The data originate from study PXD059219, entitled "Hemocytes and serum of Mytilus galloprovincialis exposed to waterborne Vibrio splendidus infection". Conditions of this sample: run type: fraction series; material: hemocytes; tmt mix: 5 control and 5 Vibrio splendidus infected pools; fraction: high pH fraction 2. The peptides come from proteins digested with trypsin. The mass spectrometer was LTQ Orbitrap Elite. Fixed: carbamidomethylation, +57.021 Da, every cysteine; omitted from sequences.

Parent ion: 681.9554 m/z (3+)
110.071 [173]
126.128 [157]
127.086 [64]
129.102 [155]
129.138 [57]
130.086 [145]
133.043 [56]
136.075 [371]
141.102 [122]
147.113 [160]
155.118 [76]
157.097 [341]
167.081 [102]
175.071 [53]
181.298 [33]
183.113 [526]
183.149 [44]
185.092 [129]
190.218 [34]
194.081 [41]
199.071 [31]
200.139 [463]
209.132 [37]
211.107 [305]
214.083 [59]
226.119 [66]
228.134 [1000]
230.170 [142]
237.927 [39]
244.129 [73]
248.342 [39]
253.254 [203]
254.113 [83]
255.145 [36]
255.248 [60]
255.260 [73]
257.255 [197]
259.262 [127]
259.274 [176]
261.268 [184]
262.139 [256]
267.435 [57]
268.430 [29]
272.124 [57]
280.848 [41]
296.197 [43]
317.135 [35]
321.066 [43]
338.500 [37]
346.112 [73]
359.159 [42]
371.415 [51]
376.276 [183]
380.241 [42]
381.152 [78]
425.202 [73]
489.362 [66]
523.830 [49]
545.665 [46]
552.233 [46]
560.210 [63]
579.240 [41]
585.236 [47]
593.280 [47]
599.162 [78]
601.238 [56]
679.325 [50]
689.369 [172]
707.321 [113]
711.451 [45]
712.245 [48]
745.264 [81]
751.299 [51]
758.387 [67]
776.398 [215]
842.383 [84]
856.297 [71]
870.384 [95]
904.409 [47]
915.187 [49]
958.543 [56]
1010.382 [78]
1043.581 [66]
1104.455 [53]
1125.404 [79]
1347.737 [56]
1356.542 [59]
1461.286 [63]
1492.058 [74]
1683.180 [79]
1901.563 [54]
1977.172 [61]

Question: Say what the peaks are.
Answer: y1 = 147.113; y2 = 262.139; y3 = 425.202; y4 = 585.236; y5 = 745.264; y7 = 1010.382; y8 = 1125.404; b2 = 228.134; y1-H2O = 129.102; y1-NH3 = 130.086; y2-H2O = 244.129; y6-NH3 = 856.297; b2-NH3 = 211.107; a2 = 200.139; int. PSS-H2O = 254.113; int. PSS = 272.124; int. PSSS = 359.159; int. DHQ = 381.152; int. PSSSGY = 579.240; int. CCYD = 599.162; imm(H) = 110.071; imm(C(cam)) = 133.043; imm(Y) = 136.075

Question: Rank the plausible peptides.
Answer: LNIPSSSGYDHQCCYDK (near certain, 99%)

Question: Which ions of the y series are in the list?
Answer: y1, y2, y3, y4, y5, y7 and y8.

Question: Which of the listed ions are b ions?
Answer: b2.

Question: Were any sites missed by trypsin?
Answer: None were missed.

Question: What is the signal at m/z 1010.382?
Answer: The peak at m/z 1010.382 comes from y7, that is, the last 7 residues (HQCCYDK), charge 1+.